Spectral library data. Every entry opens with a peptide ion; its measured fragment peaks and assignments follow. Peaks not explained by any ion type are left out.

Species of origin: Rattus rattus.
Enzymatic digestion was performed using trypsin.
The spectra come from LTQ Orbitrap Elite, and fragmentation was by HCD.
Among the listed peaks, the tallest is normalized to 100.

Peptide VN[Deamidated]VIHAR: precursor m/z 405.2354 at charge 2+
158.095|6 [y1-17]
175.119|34 [y1]
187.108|13 [a2]
215.103|18 [b2]
246.157|12 [y2]
248.654|10 [y4^2+]
286.177|15 [a3]
298.187|4 [y5^2+]
355.702|14 [y6^2+]
366.190|4 [y3-17]
383.214|44 [y3]
479.272|4 [y4-17]
496.299|69 [y4]
595.366|28 [y5]
693.372|9 [y6-17]
710.395|100 [y6]
Estimated confidence: 99%

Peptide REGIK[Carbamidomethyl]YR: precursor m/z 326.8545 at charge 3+
175.119|22 [y1]
258.157|3 [a2]
262.153|4 [y3^2+]
286.151|11 [b2]
315.177|12 [a3]
321.156|7 [y2-17]
338.182|100 [y2]
343.172|76 [b3]
428.261|36 [a4]
456.256|31 [b4]
523.298|29 [y3]
Estimated confidence: 90%